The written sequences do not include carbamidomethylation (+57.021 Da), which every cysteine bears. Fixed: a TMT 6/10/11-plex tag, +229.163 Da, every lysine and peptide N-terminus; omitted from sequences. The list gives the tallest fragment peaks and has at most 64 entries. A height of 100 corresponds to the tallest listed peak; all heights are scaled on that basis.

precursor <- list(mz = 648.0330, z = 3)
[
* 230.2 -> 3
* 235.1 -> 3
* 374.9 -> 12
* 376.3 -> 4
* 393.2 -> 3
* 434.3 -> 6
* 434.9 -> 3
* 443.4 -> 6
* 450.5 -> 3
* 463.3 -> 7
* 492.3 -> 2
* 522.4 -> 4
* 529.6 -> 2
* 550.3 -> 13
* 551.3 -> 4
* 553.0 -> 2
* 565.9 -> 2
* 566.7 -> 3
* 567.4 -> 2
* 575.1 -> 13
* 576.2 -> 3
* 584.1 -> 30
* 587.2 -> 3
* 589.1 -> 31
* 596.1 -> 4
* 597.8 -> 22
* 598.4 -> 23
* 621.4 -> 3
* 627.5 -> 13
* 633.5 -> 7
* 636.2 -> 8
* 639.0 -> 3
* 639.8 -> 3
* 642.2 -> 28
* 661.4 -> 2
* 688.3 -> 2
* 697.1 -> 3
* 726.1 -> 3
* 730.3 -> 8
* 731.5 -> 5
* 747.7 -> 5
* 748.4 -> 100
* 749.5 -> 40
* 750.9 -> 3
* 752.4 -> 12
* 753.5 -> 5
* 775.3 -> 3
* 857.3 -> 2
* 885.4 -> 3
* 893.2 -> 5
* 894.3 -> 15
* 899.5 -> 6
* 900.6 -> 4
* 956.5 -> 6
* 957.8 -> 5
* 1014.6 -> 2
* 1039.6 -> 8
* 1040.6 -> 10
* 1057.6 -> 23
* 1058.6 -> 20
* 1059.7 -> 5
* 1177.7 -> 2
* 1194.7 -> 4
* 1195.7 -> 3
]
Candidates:
  YVFLFGTHPTSSK (prob. 99%)
Molecular formula: C87[13C]8H142N18[15N]2O23 | Precursor mass error: +0.3 ppm | Intensity explained: 63% | Backbone bonds with an ion: 10 of 12 | Taxon: Paratrimastix pyriformis | Observed mass: 1941.077 Da | Order not fixed by the main ion series: F3-L4, P9-T10
Assignments:
mz,ion
748.4,y5
749.5,y5 13C
589.1,b8-H2O^2
642.2,precursor-H2O^3
1057.6,b7
597.8,b8^2
550.3,y3
752.4,b4
374.9,y5^2
730.3,y5-H2O
1039.6,b7-H2O
463.3,y2
443.4,y6^2
434.3,y6-H2O^2
956.5,b6
899.5,b5
753.5,b4 13C
731.5,y5-H2O 13C
376.3,y1
1194.7,b8
551.3,y3 13C
900.6,b5 13C
522.4,y8^2
1195.7,b8 13C
726.1,y11^2
621.4,b3-H2O
393.2,b1
885.4,y6
492.3,b2

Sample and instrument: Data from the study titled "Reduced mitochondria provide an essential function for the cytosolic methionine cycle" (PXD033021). Origin (species): Paratrimastix pyriformis. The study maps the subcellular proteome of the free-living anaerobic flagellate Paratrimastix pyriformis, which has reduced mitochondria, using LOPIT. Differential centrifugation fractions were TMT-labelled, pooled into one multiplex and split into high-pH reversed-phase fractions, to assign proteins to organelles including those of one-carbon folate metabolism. Recorded for this sample: material: cells; tmt channels: differential centrifugation subcellular fractions (LOPIT). The proteins had been digested by trypsin. Fragmentation by CID; spectra measured on Orbitrap Fusion. Expect fragment mass errors of up to 0.5 m/z.